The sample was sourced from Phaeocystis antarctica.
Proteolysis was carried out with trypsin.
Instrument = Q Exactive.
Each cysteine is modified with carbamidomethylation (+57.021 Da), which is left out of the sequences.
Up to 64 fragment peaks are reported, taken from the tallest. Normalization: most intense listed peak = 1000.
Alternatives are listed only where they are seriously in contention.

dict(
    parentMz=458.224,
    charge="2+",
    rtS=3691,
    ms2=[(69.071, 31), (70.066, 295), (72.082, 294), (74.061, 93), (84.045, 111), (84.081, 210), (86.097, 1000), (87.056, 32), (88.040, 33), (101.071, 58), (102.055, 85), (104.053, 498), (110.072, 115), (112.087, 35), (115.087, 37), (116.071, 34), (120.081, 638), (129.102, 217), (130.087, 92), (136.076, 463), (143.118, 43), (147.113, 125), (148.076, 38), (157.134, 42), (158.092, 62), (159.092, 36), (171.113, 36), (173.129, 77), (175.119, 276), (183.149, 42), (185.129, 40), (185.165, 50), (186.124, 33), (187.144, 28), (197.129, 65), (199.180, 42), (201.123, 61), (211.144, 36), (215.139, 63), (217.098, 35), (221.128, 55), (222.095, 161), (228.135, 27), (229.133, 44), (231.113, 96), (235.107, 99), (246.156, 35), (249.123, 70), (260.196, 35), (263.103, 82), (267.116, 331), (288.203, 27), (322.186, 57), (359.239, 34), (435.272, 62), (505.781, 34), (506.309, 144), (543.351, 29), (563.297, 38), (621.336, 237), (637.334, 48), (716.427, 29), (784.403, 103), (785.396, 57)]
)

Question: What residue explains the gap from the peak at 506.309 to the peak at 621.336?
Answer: Gap 115.027: aspartate (D), residue mass 115.027.

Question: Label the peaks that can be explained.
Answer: 86.097 imm. L/I, 88.040 imm. D, 104.053 imm. M, 112.087 imm. R-NH3, 120.081 imm. F, 136.076 imm. Y, 157.134 int. LA-CO, 158.092 y1-NH3, 175.119 y1, 185.129 int. LA, 229.133 y2-NH3, 235.107 int. DF-CO, 246.156 y2, 263.103 int. DF, 267.116 a2, 359.239 y3, 506.309 y4, 621.336 y5, 784.403 y6

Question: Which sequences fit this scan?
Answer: MYDFLAR, 99%

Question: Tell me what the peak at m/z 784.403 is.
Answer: Peak m/z 784.403 -> y6: the last 6 residues (YDFLAR), charge 1+.

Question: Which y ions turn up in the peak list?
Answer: y1, y2, y3, y4, y5 and y6.